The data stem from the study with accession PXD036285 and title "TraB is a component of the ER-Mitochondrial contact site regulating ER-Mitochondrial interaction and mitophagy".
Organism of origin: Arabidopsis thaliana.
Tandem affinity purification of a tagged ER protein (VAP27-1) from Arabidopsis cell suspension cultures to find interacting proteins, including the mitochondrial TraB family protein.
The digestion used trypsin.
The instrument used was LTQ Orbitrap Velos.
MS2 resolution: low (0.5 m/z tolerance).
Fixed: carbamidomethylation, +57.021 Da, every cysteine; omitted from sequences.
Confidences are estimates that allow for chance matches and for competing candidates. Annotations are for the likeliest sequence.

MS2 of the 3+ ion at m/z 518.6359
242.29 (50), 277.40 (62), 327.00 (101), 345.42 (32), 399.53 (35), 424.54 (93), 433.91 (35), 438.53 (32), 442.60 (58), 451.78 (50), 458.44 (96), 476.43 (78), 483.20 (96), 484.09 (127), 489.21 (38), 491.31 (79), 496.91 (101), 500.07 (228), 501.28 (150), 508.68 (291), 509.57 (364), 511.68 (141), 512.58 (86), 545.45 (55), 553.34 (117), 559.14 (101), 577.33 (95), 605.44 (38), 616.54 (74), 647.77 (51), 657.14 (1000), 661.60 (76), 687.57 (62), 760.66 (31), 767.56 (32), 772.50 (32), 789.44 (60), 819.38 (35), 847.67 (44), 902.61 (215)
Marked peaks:
- 553.34: y5
- 327.00: y6++ +V
- 767.56: y7 +D
- 433.91: y8++ +V
- 559.14: y10++ +HL
- 657.14: y12++ +PV
- 242.29: b2 +IK
- 902.61: b8
- 451.78: b8++
Leading candidate: IKPVHLVDVPGHSR [98%]
PTMs: none
Elemental formula: C70H116N22O18
Monoisotopic mass: 1552.8838 Da
Precursor mass error: +1.3 ppm
Observed mass: 1552.886 Da
Residues whose order the peaks leave open: I1-K2, P3-V4, H5-L6, P10-R14